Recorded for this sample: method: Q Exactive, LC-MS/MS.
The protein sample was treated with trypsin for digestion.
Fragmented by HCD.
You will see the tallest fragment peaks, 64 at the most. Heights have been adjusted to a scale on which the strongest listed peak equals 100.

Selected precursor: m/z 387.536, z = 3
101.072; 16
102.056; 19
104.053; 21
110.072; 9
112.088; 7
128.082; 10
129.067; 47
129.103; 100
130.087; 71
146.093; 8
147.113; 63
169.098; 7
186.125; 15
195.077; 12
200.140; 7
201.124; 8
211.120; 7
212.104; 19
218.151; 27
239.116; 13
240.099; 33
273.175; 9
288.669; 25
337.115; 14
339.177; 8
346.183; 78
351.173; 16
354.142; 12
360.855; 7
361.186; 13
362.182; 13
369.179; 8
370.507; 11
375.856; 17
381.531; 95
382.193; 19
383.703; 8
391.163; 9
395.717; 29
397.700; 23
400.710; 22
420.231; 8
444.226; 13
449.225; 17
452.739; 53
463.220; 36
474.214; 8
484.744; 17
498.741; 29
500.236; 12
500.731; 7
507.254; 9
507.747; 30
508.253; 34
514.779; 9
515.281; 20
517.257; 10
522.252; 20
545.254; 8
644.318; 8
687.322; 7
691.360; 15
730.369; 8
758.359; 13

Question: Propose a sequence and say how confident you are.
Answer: QQNVDRAMAK
How sure: 99%
Could also be: -

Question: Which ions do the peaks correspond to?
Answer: 147.113 y1; 218.151 y2; 420.231 y4; 288.669 y5^2; 691.360 y6; 346.183 y6^2; 395.717 y7^2; 452.739 y8^2; 507.747 b9^2; 129.103 y1-18; 130.087 y1-17; 200.140 y2-18; 201.124 y2-17; 444.226 y8-17^2; 508.253 y9-17^2; 239.116 b2-18; 240.099 b2-17; 354.142 b3-17; 362.182 b6-18^2; 397.700 b7-18^2; 463.220 b8-18^2; 498.741 b9-18^2; 101.072 a1; 381.531 parent-18^3; 474.214 internal DRAM; 104.053 immonium M; 112.088 immonium R-17